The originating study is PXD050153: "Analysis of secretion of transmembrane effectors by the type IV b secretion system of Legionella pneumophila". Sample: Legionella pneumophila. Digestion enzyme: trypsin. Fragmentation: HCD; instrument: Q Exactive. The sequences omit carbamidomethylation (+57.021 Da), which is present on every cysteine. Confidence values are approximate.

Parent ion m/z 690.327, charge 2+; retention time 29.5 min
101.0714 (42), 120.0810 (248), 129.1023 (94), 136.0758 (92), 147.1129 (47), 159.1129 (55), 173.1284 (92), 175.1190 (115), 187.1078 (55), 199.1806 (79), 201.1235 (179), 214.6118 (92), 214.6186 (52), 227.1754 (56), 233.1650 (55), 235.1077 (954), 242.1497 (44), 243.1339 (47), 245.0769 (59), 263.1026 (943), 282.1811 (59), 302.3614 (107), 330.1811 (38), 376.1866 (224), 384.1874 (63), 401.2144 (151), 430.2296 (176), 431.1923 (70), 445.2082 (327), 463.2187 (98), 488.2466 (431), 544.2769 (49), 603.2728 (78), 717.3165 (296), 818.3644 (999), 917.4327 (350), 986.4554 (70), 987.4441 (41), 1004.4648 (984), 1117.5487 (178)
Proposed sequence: DFLSVTNDSPER
Estimated confidence: 99%
Modified residues: none
Theoretical neutral mass: 1378.6365 Da
Share of listed intensity explained: 85%
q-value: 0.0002
Protein: Probable sphingosine-1-phosphate lyase (lpg2176, Q5ZTI6)
Residues: 133-144
Measured neutral mass: 1378.639 Da
Annotated peaks: 175.1190 [y_1], 401.2144 [y_3], 488.2466 [y_4], 603.2728 [y_5], 717.3165 [y_6], 818.3644 [y_7], 917.4327 [y_8], 1004.4648 [y_9], 1117.5487 [y_10], 263.1026 [b_2], 376.1866 [b_3], 463.2187 [b_4], 384.1874 [y_3-NH3], 986.4554 [y_9-H2O], 987.4441 [y_9-NH3], 445.2082 [b_4-H2O], 544.2769 [b_5-H2O], 235.1077 [a_2], 159.1129 [SV-CO internal], 173.1284 [LS-CO internal], 187.1078 [SV internal], 201.1235 [LS internal], 120.0810 [imm(F)]